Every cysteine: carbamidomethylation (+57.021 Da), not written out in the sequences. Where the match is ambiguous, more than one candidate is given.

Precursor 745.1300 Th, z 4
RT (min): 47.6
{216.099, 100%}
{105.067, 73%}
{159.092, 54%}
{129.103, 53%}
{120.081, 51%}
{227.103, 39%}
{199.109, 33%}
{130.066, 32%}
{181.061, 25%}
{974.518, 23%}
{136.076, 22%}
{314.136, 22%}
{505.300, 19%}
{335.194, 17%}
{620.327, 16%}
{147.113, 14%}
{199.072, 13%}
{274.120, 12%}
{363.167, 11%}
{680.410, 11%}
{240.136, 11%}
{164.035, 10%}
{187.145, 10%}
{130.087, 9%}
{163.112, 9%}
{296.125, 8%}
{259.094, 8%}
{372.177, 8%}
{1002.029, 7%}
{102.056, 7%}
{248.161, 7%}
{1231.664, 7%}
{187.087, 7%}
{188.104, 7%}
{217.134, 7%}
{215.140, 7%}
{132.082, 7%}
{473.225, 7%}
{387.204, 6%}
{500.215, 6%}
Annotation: y1 = 147.113, y2 = 248.161, y3 = 335.194, y5 = 505.300, y6 = 620.327, y9 = 974.518, y11 = 1231.664, y17^2+ = 1002.029, b2 = 216.099, b3 = 363.167, y1-H2O = 129.103, y1-NH3 = 130.087, b2-NH3 = 199.072, a2 = 188.104, int(TI-CO) = 187.145, int(PE-CO) = 199.109, int(TI) = 215.140, int(PE) = 227.103, int(EE) = 259.094, int(SW) = 274.120, int(PES-H2O) = 296.125, int(PES) = 314.136, int(IEE) = 372.177, int(SWL) = 387.204, int(TIEE) = 473.225, int(PESW) = 500.215, E immonium = 102.056, F immonium = 120.081
Best match: SQFPESWLWTIEELKEPEKN[+0.9840]GISTK
ID confidence: 90%
Mass error: +5.1 ppm
Matched intensity: 66%
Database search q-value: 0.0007
Organism: Equus caballus
Neutral mass: 2976.491 Da
Residues the ladder does not order: S1-Q2, P4-L8, W9-L14, K15-E16, P17-K19, G21-I22

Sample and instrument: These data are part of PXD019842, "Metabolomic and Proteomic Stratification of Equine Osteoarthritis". Organism of origin: Equus caballus. Digestion of the proteins employed trypsin. Spectra from Q Exactive.